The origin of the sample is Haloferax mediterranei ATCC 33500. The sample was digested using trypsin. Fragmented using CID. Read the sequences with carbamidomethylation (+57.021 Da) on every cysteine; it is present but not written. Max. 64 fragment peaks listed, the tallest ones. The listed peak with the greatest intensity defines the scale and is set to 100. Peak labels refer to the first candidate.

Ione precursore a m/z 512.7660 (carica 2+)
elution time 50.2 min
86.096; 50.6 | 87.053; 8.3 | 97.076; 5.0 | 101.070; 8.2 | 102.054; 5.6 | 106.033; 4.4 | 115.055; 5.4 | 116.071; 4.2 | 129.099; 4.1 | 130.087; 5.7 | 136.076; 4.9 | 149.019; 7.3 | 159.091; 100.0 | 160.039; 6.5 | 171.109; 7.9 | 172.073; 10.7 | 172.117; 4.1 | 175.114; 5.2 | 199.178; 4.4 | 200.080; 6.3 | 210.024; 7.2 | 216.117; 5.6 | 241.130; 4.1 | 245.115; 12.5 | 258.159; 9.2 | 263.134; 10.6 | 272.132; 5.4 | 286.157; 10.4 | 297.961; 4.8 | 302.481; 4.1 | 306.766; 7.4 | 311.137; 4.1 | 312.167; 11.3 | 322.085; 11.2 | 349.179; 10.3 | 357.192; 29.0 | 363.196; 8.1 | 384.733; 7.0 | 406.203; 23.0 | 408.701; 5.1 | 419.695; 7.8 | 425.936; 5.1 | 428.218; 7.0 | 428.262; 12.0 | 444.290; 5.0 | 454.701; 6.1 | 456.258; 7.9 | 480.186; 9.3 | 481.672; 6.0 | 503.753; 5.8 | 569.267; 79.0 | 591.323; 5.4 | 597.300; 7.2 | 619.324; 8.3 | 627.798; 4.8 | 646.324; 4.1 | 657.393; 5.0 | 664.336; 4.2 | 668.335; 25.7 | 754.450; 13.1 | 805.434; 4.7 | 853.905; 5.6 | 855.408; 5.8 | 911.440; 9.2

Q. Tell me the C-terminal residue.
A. R, that is, arginine.

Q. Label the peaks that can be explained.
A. {"349.179": "y3 +SSR", "406.203": "y4 +G", "569.267": "y5 +Y", "668.335": "y6 +V", "911.440": "y8 +GW", "357.192": "b3 +LGW", "456.258": "b4 +V", "619.324": "b5 +Y", "428.262": "a4", "503.753": "p-H2O++", "258.159": "internal WV-CO", "286.157": "internal WV", "86.096": "immonium L/I", "136.076": "immonium Y", "159.091": "immonium W"}

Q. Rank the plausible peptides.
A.
1. LGWVYGSSR (very high)